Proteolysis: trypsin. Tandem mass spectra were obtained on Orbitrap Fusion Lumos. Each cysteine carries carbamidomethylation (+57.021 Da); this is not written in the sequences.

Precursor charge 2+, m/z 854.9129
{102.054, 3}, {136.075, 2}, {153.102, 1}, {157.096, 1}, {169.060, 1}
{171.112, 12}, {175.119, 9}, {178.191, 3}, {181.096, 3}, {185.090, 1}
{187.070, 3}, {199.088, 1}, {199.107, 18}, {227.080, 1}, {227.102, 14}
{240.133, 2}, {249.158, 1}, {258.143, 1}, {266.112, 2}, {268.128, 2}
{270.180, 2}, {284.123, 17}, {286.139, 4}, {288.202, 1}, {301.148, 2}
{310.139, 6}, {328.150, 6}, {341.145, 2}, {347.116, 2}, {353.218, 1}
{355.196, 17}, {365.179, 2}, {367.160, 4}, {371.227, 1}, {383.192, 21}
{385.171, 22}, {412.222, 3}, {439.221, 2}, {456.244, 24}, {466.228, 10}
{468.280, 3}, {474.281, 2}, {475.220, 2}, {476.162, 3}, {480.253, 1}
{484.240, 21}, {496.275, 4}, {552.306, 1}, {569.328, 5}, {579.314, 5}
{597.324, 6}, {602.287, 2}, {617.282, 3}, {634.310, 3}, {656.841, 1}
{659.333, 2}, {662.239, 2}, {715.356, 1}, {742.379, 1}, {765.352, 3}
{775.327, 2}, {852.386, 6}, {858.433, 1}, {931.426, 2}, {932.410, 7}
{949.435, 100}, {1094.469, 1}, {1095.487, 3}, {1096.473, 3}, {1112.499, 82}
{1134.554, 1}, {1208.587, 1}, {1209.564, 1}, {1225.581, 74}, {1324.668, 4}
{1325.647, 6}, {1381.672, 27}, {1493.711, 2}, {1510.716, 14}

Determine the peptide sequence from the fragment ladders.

Since the precursor at m/z 854.9129 has charge 2+, its neutral mass is 1707.811 Da.

y ladder from the C-terminus, baseline water + proton = 19.018:
y1 175.119: +156.101 = R
y2 288.202: +113.083 = L/I
y3 474.281: +186.079 = W
y4 634.310: +160.029 = C(+57.02)
y5 765.352: +131.042 = M
y6 852.386: +87.034 = S
y7 949.435: +97.049 = P
y8 1112.499: +163.064 = Y
y9 1225.581: +113.082 = L/I
y ion 1381.672: +156.091 = a gap, perhaps R, or G + V
y ion 1510.716: +129.044 = E
Step from the last y ion to MH+: 198.10 = a gap, perhaps P + T

b ladder from the N-terminus, baseline proton = 1.007:
b2 199.107: +198.100 = a gap, perhaps P + T
b3 328.150: +129.043 = E
b4 385.171: +57.021 = G
b5 484.240: +99.069 = V
b6 597.324: +113.084 = L/I

Partial sequence: <gap 198.100>EGVLYPSMCWLR. Each L may be isoleucine.

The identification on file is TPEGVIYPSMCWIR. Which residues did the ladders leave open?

Gap 198.100 -> TP (198.100)
Its calculated mass is 1707.811 Da, and the precursor gives 1707.811.

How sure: secure, 99%
Labelled peaks:
  949.435 y7
  1112.499 y8
  1225.581 y9
  1381.672 y11
  456.244 a5
  385.171 b4
  484.240 b5
  383.192 internal PEGV
  199.107 b2
  284.123 internal PEG
  1510.716 y12
  227.102 internal PE
  171.112 a2
  466.228 b5-H2O
  175.119 y1
  932.410 y7-NH3
  310.139 b3-H2O
  852.386 y6
  328.150 b3
  597.324 b6
  569.328 a6
  579.314 b6-H2O
  286.139 internal EGV
  367.160 b4-H2O
  496.275 internal PEGVI
  765.352 y5
  634.310 y4
  102.054 imm E
  181.096 b2-H2O
  476.162 internal PSMC
  617.282 y4-NH3
  187.070 internal EG
  931.426 y7-H2O
  136.075 imm Y
  475.220 y7++
  662.239 internal PSMCW
  474.281 y3
  266.112 internal PEG-H2O
  268.128 internal EGV-H2O
  347.116 internal CW
  270.180 internal GVI
  775.327 internal PSMCWI
  185.090 internal PS
  742.379 b7-H2O
  288.202 y2
  157.096 internal GV
  169.060 internal EG-H2O